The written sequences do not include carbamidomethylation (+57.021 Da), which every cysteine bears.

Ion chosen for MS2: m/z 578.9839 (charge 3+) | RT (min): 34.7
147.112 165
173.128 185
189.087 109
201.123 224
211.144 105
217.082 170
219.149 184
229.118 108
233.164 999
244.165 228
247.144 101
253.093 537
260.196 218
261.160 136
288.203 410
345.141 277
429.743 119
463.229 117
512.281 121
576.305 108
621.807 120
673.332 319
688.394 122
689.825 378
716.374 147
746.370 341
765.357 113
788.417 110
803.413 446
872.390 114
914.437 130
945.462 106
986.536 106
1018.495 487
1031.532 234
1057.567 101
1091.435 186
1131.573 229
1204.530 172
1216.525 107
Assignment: HDPLLKDLDAAQGTLK
Estimated probability: 99%
Elemental formula: C76H127N21O25; Share of listed intensity explained: 25%; Bond coverage: 8 of 15; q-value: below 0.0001; Source protein: Essential nuclear protein 1 (ENP1, P38333); Position in protein: 14-29; Measured neutral mass: 1733.930 Da
Identified fragments:
y_1+ 147.11
y_2+ 260.20
y_7+ 688.39
y_8+ 803.41
y_10+ 1031.53
b_2+ 253.09
b_4+ 463.23
b_5+ 576.31
y_4-NH3++ 201.12

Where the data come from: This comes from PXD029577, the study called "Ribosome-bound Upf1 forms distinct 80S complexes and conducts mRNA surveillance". The sample material stems from Saccharomyces cerevisiae. Experimental condition: method: Orbitrap Fusion Lumos, C-terminal FLAG tag dataset. The digesting enzyme was trypsin.